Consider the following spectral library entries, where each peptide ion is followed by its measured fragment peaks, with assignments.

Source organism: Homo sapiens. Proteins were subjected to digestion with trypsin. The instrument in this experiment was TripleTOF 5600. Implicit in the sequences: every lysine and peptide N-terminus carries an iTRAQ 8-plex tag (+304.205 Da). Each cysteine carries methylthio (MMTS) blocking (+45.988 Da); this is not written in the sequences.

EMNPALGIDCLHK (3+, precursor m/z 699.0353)
110.073 70 imm(H)
129.102 11
139.088 11
141.105 16
143.099 34
145.105 21
147.108 11
156.079 13
160.098 9
161.113 11
163.110 9
175.117 22
201.124 11
201.184 64
202.183 9
203.188 26
205.192 13
219.197 36
221.197 19
223.209 9
294.690 23 y2++
305.211 26 cleaved tag
323.224 11
340.172 12
376.263 9
399.224 11 internal LGID
406.251 16 a1+
418.296 23
424.216 9
434.253 61 b1+
440.283 9
451.318 85 y1+
517.368 11
565.298 38 b2+
566.316 17
567.301 13
588.372 26 y2+
589.395 10
590.343 14
598.383 13
623.307 8
661.326 13 b3-H2O+
662.302 9 b3-NH3+
679.335 100 b3+
680.354 32
709.375 8
736.437 8
819.443 9
847.407 18
847.469 18
848.393 8
851.456 9
960.504 10 b6+
965.471 9 y5+
965.529 8
966.447 8
1017.465 6
1017.547 19
1027.557 6
1063.579 8
1120.611 6
1135.656 6
1137.557 8
1394.632 6 b10+
Estimated confidence: 99%

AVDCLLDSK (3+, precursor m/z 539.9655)
122.010 11
130.067 5
136.075 6
139.086 5
141.100 17
143.104 8
145.104 12
147.109 8
149.118 8
153.105 5
155.071 8
159.097 10
161.111 6
169.092 6
201.124 9
201.182 42
203.180 10
205.191 10
211.107 5
219.192 23
221.202 7
223.203 8
233.127 5
274.691 13
303.137 6
305.211 21 cleaved tag
321.107 9
330.185 4
376.248 17 b1+
395.136 7
418.292 22
419.261 8
431.195 5
440.278 5 y5++
451.318 41 y1+
467.163 22
468.192 5
469.160 11
475.311 9 b2+
503.141 56
505.141 100
538.357 17 y2+
548.374 29
590.340 24 b3+
600.297 6
604.365 10
619.390 6
653.363 22
654.380 5
659.354 9
680.371 14
716.453 24
739.345 12 b4+
740.344 23
766.462 7 y4+
773.465 4
790.430 32
793.448 7
828.420 8
852.438 8 b5+
854.408 4
903.531 4
904.502 4
1619.953 8
Estimated confidence: 99%